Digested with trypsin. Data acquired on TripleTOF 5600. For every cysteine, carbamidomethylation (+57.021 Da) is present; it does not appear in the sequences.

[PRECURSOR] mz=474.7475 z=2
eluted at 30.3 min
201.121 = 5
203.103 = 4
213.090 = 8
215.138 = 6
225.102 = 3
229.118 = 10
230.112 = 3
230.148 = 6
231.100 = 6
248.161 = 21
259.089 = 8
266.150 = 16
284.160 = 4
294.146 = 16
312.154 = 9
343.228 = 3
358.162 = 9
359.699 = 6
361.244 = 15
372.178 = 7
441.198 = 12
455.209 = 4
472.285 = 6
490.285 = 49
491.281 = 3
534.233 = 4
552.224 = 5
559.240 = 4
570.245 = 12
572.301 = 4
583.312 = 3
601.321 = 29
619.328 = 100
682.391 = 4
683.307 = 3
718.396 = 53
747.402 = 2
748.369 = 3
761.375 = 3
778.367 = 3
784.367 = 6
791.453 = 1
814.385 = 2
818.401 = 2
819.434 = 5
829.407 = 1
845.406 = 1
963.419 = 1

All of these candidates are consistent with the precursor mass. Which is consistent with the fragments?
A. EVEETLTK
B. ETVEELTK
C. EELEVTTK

Answer: B

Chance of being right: 99%
Identified fragments:
201.121 → internal TV
203.103 → a2
213.090 → b2-H2O
215.138 → internal LT
229.118 → internal VE
230.148 → y2-H2O
231.100 → b2
248.161 → y2
312.154 → b3-H2O
343.228 → y3-H2O
358.162 → internal VEE
359.699 → y6++
361.244 → y3
372.178 → internal EEL
441.198 → b4-H2O
472.285 → y4-H2O
490.285 → y4
570.245 → b5-H2O
601.321 → y5-H2O
619.328 → y5
718.396 → y6
784.367 → b7-H2O
819.434 → y7